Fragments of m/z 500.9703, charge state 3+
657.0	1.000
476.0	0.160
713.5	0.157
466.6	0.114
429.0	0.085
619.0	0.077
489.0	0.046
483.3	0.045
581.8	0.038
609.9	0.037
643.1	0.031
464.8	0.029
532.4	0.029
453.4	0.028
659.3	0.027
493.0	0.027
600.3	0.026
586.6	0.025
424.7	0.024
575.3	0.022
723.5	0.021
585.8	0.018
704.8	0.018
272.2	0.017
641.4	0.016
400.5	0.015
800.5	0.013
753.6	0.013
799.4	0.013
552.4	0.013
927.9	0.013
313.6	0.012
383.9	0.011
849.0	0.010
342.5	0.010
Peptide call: VK(+8.01)TQIEELK(+8.01)NILG
ID confidence: moderate, 70%
Observed mass: 1499.889 Da
Peak identities: 657.0: b_11^2+; 713.5: b_12^2+; 466.6: b_8-H2O^2+ or b_8-NH3^2+; 453.4: y_8-H2O^2+; 600.3: b_10^2+

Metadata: The sample derives from Staphylococcus aureus subsp. aureus str. Newman. Experimental condition: strain: Newman; material: cells; medium: chemically defined medium without methionine; treatment: methionine addition after methionine deprivation; dose: 10 mM methionine. For digestion, trypsin was used. The fragment scans are low resolution (about ±0.5 m/z).